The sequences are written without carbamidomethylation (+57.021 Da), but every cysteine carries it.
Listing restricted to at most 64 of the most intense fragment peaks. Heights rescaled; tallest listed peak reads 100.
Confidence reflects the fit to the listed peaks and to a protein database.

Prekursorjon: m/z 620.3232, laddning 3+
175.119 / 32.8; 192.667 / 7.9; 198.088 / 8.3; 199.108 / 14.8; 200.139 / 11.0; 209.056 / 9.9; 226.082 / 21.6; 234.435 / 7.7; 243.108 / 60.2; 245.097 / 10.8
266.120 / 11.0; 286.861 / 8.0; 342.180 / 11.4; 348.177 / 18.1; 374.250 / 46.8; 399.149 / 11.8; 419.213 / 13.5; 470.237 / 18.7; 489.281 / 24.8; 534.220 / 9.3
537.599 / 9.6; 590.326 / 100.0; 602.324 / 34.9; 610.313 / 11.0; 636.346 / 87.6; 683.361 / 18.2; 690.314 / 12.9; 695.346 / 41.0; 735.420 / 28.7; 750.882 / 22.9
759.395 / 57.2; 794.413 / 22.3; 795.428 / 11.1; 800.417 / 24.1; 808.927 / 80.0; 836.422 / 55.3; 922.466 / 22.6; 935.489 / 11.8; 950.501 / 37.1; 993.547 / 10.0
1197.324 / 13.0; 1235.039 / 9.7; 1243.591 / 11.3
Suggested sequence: NQVARNPENTVFDAKR
Certainty: 99%
Lower-ranked matches: nothing close
Modified residues: none; Molecular formula: C78H127N27O26; Monoisotopic mass: 1857.9446 Da; Precursor error: +1.7 ppm; Bond coverage: 9 of 15; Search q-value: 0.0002; Residues the ladder does not order: N1-Q2, A4-N6, P7-E8, N9-T10, A14-K15
Explained peaks:
ion	m/z
y1	175.119
int. AK	200.139
b2-17	226.082
b2	243.108
b3	342.180
y3	374.250
y4	489.281
y5	636.346
b6	683.361
y6	735.420
y13-17(2+)	750.882
y13(2+)	759.395
y14-17(2+)	800.417
y14(2+)	808.927
y8	950.501

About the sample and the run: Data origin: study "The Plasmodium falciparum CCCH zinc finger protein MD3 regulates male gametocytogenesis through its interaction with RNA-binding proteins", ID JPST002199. Sample conditions: organism: Plasmodium falciparum. Digestion of the proteins employed trypsin. Fragmentation technique: HCD.